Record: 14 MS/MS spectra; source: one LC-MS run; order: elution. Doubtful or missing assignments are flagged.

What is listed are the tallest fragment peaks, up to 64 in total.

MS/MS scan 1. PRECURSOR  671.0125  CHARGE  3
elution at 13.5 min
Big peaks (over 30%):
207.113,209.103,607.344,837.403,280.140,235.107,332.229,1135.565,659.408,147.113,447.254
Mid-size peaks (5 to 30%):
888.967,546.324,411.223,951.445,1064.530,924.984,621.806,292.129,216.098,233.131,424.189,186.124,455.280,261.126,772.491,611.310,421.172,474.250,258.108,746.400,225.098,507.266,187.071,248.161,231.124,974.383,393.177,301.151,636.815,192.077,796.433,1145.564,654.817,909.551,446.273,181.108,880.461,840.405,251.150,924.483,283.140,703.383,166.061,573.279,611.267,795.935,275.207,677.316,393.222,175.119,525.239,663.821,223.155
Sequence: unassigned

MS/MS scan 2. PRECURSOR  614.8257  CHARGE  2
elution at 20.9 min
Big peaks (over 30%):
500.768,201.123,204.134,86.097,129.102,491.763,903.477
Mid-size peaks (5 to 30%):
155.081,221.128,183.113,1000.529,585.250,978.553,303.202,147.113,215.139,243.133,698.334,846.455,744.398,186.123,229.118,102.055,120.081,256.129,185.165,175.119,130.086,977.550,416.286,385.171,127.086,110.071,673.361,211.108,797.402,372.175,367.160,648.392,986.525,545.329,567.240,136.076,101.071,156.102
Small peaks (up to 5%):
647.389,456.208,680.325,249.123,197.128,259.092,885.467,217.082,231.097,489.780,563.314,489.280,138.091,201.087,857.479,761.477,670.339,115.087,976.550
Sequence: EVPGTEAEIVGK
How sure: fairly confident, 90%
Share of listed intensity explained: 71%
Peaks accounted for: 147.113 [y1], 204.134 [y2], 303.202 [y3], 416.286 [y4], 545.329 [y5], 846.455 [y8], 903.477 [y9], 1000.529 [y10], 500.768 [y10++], 229.118 [b2], 129.102 [y1-H2O], 130.086 [y1-NH3], 186.123 [y2-H2O], 885.467 [y9-H2O], 491.763 [y10-H2O++], 211.108 [b2-H2O], 102.055 [a1], 201.123 [a2], 127.086 [internal-PG-CO], 155.081 [internal-PG], 197.128 [internal-VP], 201.087 [internal-EA], 215.139 [internal-EI-CO], 231.097 [internal-TE], 243.133 [internal-EI], 256.129 [internal-PGT], 385.171 [internal-PGTE], 456.208 [internal-PGTEA], 585.250 [internal-PGTEAE], 86.097 [Imm-L/I]

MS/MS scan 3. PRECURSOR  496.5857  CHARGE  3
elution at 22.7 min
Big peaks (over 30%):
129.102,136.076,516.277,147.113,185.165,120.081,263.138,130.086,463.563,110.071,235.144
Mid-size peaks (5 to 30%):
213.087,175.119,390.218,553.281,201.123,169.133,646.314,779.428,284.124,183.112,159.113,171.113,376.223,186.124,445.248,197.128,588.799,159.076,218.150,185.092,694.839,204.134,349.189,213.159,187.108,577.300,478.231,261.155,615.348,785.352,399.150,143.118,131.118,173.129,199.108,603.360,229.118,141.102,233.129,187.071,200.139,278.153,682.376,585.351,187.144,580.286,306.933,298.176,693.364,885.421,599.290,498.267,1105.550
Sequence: not identified

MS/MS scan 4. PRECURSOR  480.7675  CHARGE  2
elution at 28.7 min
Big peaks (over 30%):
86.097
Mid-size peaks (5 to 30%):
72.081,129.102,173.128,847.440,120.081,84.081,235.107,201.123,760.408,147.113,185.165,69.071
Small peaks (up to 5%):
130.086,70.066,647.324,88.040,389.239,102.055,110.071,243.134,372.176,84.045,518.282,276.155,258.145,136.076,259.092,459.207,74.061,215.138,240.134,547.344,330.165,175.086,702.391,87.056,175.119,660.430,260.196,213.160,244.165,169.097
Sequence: ISLEELEK
How sure: confident, 99%
Share of listed intensity explained: 74%
Peaks accounted for: 147.113 [y1], 276.155 [y2], 389.239 [y3], 518.282 [y4], 647.324 [y5], 760.408 [y6], 847.440 [y7], 201.123 [b2], 129.102 [y1-H2O], 130.086 [y1-NH3], 258.145 [y2-H2O], 173.128 [a2], 215.138 [internal-LE-CO], 243.134 [internal-LE], 259.092 [internal-EE], 330.165 [internal-SLE], 372.176 [internal-LEE], 459.207 [internal-SLEE], 84.045 [Imm-E-H2O], 84.081 [Imm-K-NH3], 86.097 [Imm-L/I], 102.055 [Imm-E]

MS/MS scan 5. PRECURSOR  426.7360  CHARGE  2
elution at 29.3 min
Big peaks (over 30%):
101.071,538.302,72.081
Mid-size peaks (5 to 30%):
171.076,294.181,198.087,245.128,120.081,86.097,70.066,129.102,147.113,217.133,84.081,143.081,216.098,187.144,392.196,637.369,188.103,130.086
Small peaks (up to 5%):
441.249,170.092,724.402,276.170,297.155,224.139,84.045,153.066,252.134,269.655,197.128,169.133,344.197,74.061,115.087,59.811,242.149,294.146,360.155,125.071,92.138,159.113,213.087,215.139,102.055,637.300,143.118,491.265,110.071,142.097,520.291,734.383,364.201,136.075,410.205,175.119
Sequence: no reliable match

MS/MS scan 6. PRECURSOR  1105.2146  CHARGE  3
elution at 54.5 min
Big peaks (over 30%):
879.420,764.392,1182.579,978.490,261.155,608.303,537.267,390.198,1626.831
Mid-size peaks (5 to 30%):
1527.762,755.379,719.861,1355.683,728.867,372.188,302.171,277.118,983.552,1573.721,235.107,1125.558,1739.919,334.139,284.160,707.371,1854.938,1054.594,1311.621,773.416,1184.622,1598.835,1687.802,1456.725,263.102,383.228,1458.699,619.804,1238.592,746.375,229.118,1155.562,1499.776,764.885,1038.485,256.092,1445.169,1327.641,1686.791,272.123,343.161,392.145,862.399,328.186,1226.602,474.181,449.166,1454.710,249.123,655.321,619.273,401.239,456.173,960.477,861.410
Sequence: unknown

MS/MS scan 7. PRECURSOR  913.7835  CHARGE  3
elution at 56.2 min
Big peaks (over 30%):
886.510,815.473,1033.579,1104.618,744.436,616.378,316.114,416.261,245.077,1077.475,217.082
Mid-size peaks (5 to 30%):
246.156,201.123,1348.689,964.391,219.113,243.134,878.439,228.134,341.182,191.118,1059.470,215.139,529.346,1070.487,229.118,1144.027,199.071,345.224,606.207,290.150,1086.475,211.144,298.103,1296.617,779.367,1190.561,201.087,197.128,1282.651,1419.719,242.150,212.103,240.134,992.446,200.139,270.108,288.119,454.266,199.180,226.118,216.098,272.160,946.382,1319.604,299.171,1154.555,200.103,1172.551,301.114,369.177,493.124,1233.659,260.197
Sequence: unassigned

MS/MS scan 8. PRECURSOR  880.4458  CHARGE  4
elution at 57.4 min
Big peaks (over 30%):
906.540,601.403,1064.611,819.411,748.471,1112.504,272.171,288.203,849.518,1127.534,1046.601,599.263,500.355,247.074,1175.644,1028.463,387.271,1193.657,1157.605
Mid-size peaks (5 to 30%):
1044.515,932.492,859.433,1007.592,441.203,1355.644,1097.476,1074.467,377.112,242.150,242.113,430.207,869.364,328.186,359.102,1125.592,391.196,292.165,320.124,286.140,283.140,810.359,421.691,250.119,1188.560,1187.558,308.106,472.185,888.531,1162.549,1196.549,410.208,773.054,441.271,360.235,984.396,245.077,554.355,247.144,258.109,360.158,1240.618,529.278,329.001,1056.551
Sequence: unassigned
Seems to contain ions of: KYC[Carbamidomethyl]FPNAFVLDYKEEFGDVEGTGTFTLVLR, charge 4, m/z 879.69; its peaks: 288.203 [y2], 292.165 [b2], 387.271 [y3], 500.355 [y4], 599.263 [b4], 601.403 [y5], 748.471 [y6], 810.359 [b6], 849.518 [y7], 906.540 [y8], 1007.592 [y9], 1028.463 [b8], 1064.611 [y10], 1127.534 [b9], 1193.657 [y11], 1240.618 [b10], 1355.644 [b11]

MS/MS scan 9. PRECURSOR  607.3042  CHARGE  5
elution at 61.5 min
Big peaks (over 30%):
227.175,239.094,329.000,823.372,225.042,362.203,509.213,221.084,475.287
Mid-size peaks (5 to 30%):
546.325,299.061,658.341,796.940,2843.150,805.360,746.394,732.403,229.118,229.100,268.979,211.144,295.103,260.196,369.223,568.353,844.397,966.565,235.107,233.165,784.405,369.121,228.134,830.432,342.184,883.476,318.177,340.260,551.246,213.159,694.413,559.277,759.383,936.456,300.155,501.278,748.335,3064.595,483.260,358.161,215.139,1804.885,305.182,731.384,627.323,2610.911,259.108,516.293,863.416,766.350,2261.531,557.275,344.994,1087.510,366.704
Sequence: unknown

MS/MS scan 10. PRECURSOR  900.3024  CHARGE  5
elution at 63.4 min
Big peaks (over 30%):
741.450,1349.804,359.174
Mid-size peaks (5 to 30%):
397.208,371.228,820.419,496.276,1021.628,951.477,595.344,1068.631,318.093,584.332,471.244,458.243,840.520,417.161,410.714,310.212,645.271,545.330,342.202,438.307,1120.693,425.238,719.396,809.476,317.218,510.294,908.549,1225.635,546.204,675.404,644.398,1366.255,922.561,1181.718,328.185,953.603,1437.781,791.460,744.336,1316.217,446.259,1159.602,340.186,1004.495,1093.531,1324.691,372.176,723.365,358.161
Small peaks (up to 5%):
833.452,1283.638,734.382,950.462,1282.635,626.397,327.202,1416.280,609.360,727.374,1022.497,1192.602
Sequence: not identified

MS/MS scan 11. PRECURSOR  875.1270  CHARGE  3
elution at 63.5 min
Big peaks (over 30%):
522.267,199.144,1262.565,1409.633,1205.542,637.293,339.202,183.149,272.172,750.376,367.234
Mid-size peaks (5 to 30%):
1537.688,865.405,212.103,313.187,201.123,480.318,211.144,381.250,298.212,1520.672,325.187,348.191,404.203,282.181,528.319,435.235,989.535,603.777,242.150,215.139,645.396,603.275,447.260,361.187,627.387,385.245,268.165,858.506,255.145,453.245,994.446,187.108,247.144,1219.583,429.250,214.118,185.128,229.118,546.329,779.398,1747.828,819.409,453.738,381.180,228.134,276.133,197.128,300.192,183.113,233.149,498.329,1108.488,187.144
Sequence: none found

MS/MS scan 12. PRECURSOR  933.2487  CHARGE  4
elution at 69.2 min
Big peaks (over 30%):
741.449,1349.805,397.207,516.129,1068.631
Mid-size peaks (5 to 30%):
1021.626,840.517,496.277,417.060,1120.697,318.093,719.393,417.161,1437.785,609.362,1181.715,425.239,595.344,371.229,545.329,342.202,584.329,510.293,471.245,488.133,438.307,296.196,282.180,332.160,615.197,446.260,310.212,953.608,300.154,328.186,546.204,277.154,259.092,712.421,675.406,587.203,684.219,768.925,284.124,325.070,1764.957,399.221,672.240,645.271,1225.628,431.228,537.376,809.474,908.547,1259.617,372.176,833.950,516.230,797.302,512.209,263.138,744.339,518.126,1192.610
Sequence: no reliable match

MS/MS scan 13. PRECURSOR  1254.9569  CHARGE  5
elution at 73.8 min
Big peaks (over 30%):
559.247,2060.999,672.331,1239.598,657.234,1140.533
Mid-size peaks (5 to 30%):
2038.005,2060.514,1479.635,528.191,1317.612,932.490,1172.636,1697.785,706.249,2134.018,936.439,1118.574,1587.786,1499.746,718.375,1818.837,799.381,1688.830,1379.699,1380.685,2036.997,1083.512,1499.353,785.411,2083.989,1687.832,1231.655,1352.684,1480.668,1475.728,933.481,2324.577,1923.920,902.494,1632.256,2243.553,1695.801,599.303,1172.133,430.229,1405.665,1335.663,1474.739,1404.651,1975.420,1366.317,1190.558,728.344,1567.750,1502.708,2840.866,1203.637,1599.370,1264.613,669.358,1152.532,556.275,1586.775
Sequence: no peptide assigned

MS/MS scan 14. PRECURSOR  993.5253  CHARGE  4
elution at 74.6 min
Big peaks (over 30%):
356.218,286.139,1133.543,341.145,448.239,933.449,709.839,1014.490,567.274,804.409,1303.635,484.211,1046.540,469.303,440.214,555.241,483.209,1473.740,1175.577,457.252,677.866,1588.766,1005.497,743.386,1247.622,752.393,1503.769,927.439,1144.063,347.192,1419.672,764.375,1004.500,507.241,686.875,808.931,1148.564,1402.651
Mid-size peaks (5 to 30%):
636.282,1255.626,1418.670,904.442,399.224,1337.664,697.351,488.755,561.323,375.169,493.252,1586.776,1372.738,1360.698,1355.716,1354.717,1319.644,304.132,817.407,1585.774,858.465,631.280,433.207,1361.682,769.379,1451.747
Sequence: unknown

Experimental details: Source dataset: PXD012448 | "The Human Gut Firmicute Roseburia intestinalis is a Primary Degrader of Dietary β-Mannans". Biological source: Roseburia intestinalis L1-82. The study asks how the gut Firmicute Roseburia intestinalis degrades dietary β-mannans. Cultures grown on YCFA with glucose or acetylated galactoglucomannan (AcGGM) as sole carbon source were compared by label-free proteomics of gel-fractionated proteins. Sample conditions: strain: L1-82; genome: PRJNA30005; medium: YCFA with 0.5% glucose; time: mid-exponential phase. Digestion was done with trypsin. Run on Q Exactive, fragmented with HCD.